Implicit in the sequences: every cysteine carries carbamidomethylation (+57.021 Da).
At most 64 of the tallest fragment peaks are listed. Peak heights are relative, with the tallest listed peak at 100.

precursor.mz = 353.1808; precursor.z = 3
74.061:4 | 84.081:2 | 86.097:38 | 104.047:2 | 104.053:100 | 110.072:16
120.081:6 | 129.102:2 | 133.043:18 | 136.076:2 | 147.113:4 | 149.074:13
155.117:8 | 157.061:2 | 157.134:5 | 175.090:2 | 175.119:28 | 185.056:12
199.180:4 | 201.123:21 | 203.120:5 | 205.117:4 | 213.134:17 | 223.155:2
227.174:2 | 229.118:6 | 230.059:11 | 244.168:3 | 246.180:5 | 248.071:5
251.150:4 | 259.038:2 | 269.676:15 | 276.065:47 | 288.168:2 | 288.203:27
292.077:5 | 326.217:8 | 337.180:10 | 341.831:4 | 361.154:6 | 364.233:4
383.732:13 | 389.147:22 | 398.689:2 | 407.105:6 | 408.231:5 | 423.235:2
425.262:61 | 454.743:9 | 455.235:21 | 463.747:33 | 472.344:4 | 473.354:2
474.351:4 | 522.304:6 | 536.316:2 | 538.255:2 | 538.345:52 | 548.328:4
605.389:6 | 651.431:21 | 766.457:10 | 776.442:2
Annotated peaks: 175.12: y(1) +R, 288.20: y(2) +I, 425.26: y(3) +H, 213.13: y(3)++, 538.35: y(4) +L, 269.68: y(4)++, 651.43: y(5) +I, 326.22: y(5)++, 766.46: y(6) +D, 383.73: y(6)++, 463.75: y(7)++ +C, 292.08: b(2) +MC, 407.11: b(3) +D, 408.23: y(3)-NH3, 454.74: y(7)-H2O++, 455.24: y(7)-NH3++, 199.18: internal IL-CO, 201.12: internal DI-CO, 223.16: internal LH-CO, 227.17: internal IL, 229.12: internal DI, 248.07: internal CD-CO, 251.15: internal LH, 276.07: internal CD, 364.23: internal ILH, 389.15: internal CDI, 86.10: immonium L/I, 104.05: immonium M, 110.07: immonium H, 133.04: immonium C(cam)
Best hit: MCDILHIR [0.99]
Modified residues: only the fixed ones
Precursor error: -0.3 ppm
From protein: Cytochrome P450 (PSYICH_LOCUS5171, A0A9P0CLY5)
Residues: 224-231
Organism: Psylliodes chrysocephalus
Observed mass: 1056.521 Da
Order not shown by the fragments: none

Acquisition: Source organism: Psylliodes chrysocephalus. Enzyme: trypsin. Instrument used: Q Exactive. Fragmentation used: HCD.